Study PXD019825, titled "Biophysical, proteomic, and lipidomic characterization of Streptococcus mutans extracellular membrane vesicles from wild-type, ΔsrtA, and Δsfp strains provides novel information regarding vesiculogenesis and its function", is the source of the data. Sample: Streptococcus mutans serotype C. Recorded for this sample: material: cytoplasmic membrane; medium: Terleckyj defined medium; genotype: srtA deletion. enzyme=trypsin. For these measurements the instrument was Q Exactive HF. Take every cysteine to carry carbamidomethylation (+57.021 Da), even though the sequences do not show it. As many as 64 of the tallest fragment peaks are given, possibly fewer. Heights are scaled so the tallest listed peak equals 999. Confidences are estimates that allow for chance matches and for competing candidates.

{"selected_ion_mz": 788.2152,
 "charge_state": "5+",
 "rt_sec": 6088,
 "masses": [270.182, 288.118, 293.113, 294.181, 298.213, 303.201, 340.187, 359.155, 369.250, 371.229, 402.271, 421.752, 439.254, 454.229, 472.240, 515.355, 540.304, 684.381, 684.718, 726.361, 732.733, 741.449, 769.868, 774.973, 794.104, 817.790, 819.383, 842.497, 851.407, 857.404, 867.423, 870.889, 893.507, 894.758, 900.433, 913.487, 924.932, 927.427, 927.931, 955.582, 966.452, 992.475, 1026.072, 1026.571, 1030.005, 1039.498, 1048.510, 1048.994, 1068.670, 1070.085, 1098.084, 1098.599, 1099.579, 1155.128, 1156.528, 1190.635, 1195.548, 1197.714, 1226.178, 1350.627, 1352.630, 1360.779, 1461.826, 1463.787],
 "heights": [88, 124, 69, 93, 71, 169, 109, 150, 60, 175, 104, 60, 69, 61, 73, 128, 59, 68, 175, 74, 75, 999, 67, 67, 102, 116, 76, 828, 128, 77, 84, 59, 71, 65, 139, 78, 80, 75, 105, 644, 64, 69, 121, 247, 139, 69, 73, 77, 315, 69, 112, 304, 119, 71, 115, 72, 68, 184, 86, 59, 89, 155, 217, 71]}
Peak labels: 270.182 -> b3+ | 293.113 -> internal YE | 303.201 -> y3+ | 340.187 -> internal PEL | 369.250 -> internal LVGV | 371.229 -> y7++ | 402.271 -> y4+ | 421.752 -> y8++ | 439.254 -> internal PELV | 515.355 -> y5+ | 741.449 -> y7+ | 842.497 -> y8+ | 893.507 -> y16++ | 955.582 -> y9+ | 1068.670 -> y10+ | 1156.528 -> b12+ | 1195.548 -> b13-H2O+ | 1197.714 -> y11+ | 1360.779 -> y12+ | 1461.826 -> y13+
Top hit: AVVGGNAFSHESGIHQDGFLKNPLTYEIITPELVGVK (0.90)
Modified residues: none; Calculated monoisotopic mass: 3936.0422 Da; Backbone bonds with an ion: 13 of 36; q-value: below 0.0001; Source protein: 2-isopropylmalate synthase (leuA, A0AAX1K392); Protein positions: 285-321; Observed mass: 3936.040 Da; Order not fixed by the main ion series: A1-V3, G4-S12, G13-K21, N22-L24, P31-E32, G35-K37